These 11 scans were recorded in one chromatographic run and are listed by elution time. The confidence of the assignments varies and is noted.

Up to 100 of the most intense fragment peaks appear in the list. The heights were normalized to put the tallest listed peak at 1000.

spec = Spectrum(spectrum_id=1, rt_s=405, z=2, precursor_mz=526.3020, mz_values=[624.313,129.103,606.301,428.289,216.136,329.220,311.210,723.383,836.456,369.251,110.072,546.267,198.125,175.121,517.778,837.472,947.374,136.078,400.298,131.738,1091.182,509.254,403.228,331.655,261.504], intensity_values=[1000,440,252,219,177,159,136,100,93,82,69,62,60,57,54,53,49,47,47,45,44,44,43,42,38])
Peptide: no confident match

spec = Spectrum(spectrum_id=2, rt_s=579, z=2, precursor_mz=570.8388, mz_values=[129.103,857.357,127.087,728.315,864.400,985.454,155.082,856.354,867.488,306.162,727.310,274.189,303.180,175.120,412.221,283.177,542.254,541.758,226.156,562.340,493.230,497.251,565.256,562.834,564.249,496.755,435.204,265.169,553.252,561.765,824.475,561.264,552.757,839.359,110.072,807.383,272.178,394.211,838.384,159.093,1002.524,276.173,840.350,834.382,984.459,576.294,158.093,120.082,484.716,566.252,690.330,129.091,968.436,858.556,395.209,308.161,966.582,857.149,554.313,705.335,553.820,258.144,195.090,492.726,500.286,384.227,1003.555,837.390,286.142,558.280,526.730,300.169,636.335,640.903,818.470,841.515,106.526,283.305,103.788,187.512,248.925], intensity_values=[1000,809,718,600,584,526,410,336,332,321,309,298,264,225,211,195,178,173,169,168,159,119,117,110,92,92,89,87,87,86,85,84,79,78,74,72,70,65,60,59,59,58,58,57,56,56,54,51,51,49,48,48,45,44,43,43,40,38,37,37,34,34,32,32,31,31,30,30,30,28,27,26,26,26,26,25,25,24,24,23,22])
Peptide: WLGKRPEVR
Probability: 40%
Assignments: y1-NH3+ = 158.093, W immonium = 159.093, y1+ = 175.120, a2+ = 272.178, y2+ = 274.189, b2+ = 300.169, y4+ = 500.286, y7-NH3+ = 824.475, b7+ = 867.488
Apparently also in the isolation window: GPKEYEEMR, 2+, precursor 569.77. Ions: b2+ = 155.082, b3+ = 283.177, y2+ = 306.162, b4+ = 412.221, y3+ = 435.204, y4+ = 564.249, y5+ = 727.310, y6+ = 856.354

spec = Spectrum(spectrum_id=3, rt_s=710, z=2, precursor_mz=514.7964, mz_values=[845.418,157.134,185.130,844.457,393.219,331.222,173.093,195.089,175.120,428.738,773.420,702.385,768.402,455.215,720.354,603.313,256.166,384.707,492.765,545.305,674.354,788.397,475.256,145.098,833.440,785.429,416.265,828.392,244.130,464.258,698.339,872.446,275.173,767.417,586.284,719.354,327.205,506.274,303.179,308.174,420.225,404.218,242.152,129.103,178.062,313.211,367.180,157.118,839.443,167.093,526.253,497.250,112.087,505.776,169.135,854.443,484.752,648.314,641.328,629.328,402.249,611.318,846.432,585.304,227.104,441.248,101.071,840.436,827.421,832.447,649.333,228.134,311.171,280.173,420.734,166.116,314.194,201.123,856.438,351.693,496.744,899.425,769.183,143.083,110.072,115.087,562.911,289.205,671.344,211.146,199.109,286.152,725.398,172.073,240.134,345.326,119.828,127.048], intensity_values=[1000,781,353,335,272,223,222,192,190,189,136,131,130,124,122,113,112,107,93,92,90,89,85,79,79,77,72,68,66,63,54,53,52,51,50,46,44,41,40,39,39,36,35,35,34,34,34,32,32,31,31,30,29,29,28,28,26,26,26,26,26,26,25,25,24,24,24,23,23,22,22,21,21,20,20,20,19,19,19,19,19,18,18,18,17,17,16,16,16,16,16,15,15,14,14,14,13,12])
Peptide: ALAAVQAEAGK
Probability: 90%
Assignments: Q immonium = 101.071, y1-H2O+ = 129.103, a2+ = 157.134, b2+ = 185.130, internal AAV = 242.152, b3+ = 256.166, y3+ = 275.173, b4+ = 327.205, y7++ = 351.693, y4+ = 404.218, y5+ = 475.256, precursor-NH3++ = 506.274, y6-H2O+ = 585.304, y6-NH3+ = 586.284, y6+ = 603.313, y7+ = 702.385, y8+ = 773.420, y9-NH3+ = 827.421, y9+ = 844.457
Apparently also in the isolation window: GHIAMDNIR, 2+, precursor 513.77. Ions: y1+ = 175.120, b2+ = 195.089, b3+ = 308.174, y3+ = 402.249, y5+ = 648.314, y6+ = 719.354

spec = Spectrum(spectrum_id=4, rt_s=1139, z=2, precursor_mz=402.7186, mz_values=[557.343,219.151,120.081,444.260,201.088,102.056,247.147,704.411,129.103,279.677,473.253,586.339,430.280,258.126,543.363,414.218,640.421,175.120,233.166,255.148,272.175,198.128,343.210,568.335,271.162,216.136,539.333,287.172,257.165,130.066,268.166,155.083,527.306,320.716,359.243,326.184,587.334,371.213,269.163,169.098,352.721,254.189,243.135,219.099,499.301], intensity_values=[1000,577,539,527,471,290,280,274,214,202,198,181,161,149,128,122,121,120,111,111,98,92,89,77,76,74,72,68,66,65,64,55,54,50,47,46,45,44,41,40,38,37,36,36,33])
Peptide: SKAWIEA
Probability: 45%
Assignments: E immonium = 102.056, y2-H2O+ = 201.088, b2+ = 216.136, y2+ = 219.099, b3-H2O+ = 269.163, b3+ = 287.172, b4+ = 473.253, b5+ = 586.339
Apparently also in the isolation window: VFLTAPR, 2+, precursor 402.25. Ions: y1+ = 175.120, b2+ = 247.147, y2+ = 272.175, y3+ = 343.210, y4+ = 444.260, y5+ = 557.343, y6+ = 704.411

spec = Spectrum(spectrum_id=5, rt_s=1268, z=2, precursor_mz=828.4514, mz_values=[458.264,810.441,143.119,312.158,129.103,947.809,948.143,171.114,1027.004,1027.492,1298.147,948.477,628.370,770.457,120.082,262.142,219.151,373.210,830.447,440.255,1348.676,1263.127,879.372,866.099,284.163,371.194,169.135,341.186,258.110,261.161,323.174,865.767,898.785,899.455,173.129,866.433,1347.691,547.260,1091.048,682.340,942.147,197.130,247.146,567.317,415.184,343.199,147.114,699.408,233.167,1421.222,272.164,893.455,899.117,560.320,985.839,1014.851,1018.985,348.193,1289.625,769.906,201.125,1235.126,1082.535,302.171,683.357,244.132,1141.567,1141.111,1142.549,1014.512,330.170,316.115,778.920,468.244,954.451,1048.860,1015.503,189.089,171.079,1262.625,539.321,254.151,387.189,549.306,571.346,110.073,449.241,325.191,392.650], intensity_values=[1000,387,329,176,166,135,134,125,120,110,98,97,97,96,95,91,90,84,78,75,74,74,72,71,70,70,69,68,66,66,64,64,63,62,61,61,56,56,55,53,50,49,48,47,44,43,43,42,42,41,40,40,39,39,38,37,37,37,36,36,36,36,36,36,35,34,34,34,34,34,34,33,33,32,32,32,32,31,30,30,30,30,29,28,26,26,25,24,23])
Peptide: no confident match

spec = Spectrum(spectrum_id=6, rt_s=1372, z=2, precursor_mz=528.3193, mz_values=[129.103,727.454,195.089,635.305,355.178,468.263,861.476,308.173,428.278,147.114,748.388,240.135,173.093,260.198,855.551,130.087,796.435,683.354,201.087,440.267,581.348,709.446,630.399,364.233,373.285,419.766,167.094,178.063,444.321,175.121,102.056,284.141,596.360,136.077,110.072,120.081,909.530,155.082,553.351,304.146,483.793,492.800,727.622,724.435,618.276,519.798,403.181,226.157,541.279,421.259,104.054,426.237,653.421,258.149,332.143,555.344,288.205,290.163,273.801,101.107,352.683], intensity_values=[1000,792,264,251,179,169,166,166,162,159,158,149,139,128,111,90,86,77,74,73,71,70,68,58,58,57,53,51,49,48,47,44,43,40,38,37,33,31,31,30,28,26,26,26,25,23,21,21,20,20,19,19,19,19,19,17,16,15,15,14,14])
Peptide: no confident match

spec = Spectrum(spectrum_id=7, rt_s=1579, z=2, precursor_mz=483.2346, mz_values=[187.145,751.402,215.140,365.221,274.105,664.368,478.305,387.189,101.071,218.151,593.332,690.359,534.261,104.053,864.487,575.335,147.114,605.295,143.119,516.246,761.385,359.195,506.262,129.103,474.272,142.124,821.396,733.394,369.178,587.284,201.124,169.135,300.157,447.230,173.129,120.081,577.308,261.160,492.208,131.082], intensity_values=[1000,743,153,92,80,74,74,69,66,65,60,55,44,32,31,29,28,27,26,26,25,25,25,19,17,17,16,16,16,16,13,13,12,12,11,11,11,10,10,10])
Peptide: GSMDTWLR
Probability: 65%
Assignments: M immonium = 104.053, y4+ = 575.335, y5+ = 690.359, y6+ = 821.396
Apparently also in the isolation window: TLSADLFAK, 2+, precursor 483.27. Ions: y1+ = 147.114, b2+ = 215.140, y2+ = 218.151, y3+ = 365.221, y4+ = 478.305, y5+ = 593.332, y6+ = 664.368, y7+ = 751.402, y8+ = 864.487

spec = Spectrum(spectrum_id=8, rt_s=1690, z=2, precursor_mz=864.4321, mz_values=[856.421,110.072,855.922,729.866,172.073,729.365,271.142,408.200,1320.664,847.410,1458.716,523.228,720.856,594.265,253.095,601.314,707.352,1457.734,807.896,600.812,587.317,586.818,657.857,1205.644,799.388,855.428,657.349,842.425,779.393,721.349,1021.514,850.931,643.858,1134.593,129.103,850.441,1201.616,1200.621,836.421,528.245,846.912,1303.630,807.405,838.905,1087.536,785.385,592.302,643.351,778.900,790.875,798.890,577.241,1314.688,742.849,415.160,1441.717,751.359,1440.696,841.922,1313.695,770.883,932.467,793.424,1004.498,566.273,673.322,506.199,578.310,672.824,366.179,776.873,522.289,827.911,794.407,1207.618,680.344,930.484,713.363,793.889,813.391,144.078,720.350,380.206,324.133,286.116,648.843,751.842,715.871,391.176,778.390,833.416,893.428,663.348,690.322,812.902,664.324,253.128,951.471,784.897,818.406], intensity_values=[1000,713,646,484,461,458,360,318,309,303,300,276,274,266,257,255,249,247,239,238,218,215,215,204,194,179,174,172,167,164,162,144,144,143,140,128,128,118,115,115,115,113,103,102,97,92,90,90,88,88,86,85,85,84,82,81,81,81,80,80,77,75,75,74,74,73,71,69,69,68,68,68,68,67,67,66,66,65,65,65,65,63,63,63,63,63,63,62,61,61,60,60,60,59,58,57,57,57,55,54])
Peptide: unidentified

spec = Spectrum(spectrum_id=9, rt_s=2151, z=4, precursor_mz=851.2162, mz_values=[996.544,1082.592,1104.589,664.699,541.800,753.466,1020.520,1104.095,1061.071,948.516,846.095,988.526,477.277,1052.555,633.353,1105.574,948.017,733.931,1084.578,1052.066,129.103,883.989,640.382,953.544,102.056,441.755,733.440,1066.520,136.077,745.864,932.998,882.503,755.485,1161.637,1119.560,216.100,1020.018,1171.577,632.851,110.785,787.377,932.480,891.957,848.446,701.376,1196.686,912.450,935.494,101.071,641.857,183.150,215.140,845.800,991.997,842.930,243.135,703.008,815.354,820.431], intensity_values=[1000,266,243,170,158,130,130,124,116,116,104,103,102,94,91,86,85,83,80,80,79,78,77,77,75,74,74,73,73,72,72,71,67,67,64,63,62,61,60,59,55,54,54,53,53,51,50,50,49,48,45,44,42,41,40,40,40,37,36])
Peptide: unassigned

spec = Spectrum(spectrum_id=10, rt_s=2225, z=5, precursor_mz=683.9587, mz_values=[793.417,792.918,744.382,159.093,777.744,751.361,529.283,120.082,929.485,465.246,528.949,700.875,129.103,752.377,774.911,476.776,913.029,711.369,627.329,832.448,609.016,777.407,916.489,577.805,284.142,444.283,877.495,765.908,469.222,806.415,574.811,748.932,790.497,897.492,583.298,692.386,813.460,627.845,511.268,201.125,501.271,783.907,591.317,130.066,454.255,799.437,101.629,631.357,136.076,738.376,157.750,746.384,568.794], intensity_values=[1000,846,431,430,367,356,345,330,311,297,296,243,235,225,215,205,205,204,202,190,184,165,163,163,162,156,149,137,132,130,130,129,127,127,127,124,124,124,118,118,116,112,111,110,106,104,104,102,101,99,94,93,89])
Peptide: unknown

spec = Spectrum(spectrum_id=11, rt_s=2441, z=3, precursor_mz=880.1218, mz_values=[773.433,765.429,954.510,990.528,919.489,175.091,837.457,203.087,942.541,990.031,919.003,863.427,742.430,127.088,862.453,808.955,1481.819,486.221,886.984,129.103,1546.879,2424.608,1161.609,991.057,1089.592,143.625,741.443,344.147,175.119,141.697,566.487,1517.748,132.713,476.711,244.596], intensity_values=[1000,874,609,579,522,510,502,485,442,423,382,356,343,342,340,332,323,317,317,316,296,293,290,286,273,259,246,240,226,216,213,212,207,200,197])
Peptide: no reliable match

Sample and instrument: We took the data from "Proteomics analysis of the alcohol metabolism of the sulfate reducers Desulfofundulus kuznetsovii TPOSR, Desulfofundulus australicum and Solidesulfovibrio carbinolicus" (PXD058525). Experimental condition: material: cells; genotype: wild type; treatment: electron donor: ethanol; dose: 20 mM; medium: sulfate basal medium with cobalt and vitamin B12; time: mid-exponential phase. Cleavage enzyme: trypsin. Which instrument and fragmentation? Orbitrap Exploris 480 and HCD.